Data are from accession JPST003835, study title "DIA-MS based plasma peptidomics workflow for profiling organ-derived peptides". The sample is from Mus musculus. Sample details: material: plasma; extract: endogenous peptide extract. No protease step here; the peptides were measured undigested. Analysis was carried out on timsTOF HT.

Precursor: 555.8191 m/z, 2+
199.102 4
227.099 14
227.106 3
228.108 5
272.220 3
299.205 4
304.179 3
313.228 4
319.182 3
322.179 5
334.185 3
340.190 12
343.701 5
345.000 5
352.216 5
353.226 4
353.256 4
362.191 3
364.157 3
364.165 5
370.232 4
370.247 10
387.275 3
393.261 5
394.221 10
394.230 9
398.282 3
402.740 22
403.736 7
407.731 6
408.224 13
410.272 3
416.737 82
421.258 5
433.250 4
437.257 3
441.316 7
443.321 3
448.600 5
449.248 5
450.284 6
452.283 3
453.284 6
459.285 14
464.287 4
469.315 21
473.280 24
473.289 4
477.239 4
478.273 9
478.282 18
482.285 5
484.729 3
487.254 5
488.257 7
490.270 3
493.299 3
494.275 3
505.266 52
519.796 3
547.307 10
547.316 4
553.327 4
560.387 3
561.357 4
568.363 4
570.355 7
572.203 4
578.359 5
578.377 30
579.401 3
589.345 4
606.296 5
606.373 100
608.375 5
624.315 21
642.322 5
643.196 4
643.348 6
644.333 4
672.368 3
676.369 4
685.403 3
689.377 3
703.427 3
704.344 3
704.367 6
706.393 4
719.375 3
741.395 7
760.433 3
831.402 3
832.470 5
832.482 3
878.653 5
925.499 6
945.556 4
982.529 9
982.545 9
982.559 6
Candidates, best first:
1. KGIAVHPELF [near certain, 99%]
Modifications: none
Calculated mass: 1109.6233 Da
Precursor error: +0.3 ppm
Intensity explained: 56%
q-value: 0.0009
Protein: Long-chain-fatty-acid--CoA ligase 1 (Acsl1, P41216)
Residues: 655-664
Organism: Mus musculus
Residues whose order the peaks leave open: none
Assigned peaks: 505.266 -> y4; 642.322 -> y5; 741.395 -> y6; 925.499 -> y8; 982.529 -> y9; 299.205 -> b3; 370.247 -> b4; 469.315 -> b5; 606.373 -> b6; 703.427 -> b7; 352.216 -> b7++; 832.470 -> b8; 416.737 -> b8++; 945.556 -> b9; 473.280 -> b9++; 487.254 -> y4-H2O; 624.315 -> y5-H2O; 362.191 -> y6-H2O++; 452.283 -> b5-NH3; 589.345 -> b6-NH3; 685.403 -> b7-H2O; 343.701 -> b7-NH3++; 407.731 -> b8-H2O++; 408.224 -> b8-NH3++; 441.316 -> a5; 578.377 -> a6; 547.307 -> precursor-NH3++; 334.185 -> int VHP; 364.165 -> int HPE; 421.258 -> int IAVH